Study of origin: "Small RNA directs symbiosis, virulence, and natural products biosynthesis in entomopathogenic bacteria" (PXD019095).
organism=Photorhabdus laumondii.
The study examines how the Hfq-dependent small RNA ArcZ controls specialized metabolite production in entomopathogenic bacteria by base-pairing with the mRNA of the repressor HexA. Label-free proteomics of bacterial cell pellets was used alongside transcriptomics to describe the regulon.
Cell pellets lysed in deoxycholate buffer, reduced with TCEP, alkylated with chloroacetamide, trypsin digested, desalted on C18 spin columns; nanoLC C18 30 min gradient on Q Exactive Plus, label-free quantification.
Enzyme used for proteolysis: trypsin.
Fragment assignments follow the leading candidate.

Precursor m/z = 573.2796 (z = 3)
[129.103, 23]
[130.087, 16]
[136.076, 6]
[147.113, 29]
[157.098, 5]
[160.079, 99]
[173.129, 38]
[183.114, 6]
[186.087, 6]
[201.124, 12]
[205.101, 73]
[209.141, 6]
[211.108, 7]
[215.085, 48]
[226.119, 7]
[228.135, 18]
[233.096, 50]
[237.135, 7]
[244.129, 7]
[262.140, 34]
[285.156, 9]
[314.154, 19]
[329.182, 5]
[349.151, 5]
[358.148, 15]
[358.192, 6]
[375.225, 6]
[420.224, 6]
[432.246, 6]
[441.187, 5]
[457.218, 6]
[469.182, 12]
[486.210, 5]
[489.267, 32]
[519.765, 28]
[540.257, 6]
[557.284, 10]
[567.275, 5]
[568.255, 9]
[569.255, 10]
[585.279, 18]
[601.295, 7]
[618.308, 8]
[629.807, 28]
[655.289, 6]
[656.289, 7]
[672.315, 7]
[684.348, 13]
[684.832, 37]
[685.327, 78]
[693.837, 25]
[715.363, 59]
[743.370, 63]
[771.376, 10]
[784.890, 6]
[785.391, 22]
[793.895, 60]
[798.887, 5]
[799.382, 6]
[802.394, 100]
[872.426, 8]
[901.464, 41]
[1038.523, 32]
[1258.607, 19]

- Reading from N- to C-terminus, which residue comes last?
  Lysine, written K.

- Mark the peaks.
  129.103 y1-H2O, 130.087 y1-NH3, 136.076 Imm-Y, 147.113 y1, 173.129 internal TV-CO, 183.114 internal TV-H2O, 186.087 internal QG, 201.124 internal TV, 205.101 a2, 209.141 internal HV-CO, 215.085 b2-H2O, 228.135 internal VQ, 233.096 b2, 237.135 internal HV, 244.129 y2-H2O, 262.140 y2, 285.156 internal VQG, 314.154 b3-H2O, 329.182 internal TVQ, 349.151 internal QGY, 358.148 internal GYH, 375.225 y3, 432.246 y4, 457.218 internal GYHV, 486.210 internal QGYH, 489.267 y5, 519.765 y10(2+), 567.275 precursor-H2O(3+), 569.255 internal PEGGLD, 601.295 y11(2+), 618.308 y6, 629.807 y12(2+), 684.832 y13-H2O(2+), 685.327 y13-NH3(2+), 693.837 y13(2+), 715.363 y7, 743.370 y14(2+), 784.890 y15-H2O(2+), 793.895 y15(2+), 802.394 y8, 901.464 y9, 1038.523 y10, 1258.607 y12

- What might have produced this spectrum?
  - MTVQGYHVSPEGGLDK	almost certain, 99%

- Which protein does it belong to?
  Killer protein of pyocin s3 (GPY51_16160, A0A6L9JUP4), residues 309 to 324.